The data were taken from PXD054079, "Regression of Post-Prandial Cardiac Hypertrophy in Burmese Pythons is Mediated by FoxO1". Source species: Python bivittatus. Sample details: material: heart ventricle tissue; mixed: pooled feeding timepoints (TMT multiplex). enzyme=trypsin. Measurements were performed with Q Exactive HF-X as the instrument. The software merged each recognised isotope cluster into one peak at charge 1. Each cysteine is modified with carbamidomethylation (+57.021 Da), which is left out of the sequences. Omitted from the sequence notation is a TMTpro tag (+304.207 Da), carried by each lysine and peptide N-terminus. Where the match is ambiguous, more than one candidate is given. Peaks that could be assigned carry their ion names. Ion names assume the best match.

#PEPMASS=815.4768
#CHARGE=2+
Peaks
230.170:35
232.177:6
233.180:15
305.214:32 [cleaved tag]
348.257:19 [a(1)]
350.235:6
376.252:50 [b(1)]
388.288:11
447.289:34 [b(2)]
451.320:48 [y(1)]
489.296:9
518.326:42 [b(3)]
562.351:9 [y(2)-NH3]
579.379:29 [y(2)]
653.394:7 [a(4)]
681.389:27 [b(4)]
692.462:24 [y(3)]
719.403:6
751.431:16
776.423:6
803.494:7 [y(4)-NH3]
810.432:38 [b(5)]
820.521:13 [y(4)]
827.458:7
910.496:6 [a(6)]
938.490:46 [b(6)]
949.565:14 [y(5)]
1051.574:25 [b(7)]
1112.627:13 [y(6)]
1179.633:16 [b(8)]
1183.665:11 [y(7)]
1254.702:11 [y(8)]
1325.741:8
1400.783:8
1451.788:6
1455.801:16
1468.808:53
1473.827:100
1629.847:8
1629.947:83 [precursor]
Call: AAAYEQLQK
Est. probability: 0.99
Share of listed intensity explained: 66% | Bonds covered: 8 of 8 | Source protein: Mitochondrial import receptor subunit TOM70 (TOMM70, A0A9F2NIE4) | Location: 139-147 | Species: Python bivittatus